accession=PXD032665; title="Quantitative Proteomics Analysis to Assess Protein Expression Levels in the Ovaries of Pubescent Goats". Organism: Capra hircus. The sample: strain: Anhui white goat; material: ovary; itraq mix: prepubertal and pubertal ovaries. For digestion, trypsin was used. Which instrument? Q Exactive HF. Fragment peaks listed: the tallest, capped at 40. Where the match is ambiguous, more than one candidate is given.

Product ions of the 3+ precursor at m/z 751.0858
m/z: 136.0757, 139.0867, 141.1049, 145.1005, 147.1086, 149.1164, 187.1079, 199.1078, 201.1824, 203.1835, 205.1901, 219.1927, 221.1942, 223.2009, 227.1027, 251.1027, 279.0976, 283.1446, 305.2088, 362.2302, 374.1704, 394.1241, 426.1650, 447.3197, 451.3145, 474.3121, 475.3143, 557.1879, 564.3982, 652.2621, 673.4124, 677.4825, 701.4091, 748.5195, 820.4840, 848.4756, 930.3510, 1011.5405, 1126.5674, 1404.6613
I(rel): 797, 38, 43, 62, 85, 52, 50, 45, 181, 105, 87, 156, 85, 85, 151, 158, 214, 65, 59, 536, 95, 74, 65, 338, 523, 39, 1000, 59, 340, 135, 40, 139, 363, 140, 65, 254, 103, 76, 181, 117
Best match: [iTRAQ8plex]-GIPEFYDYDVALIK[iTRAQ8plex], probability 99%
Calculated monoisotopic mass: 2250.2397 Da; Bond coverage: 11 of 13; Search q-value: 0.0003; Residues whose order the peaks leave open: P3-E4, Y8-D9
Fragment ions: 451.3145 is y1; 564.3982 is y2; 677.4825 is y3; 748.5195 is y4; 362.2302 is b1; 475.3143 is b2; 701.4091 is b4; 848.4756 is b5; 1011.5405 is b6; 1126.5674 is b7; 1404.6613 is b9; 447.3197 is a2; 673.4124 is a4; 820.4840 is a5; 199.1078 is int(PE-CO); 227.1027 is int(PE); 251.1027 is int(YD-CO); 279.0976 is int(YD); 374.1704 is int(PEF); 394.1241 is int(DYD); 426.1650 is int(FYD); 557.1879 is int(YDYD); 136.0757 is imm. Y; 305.2088 is whole tag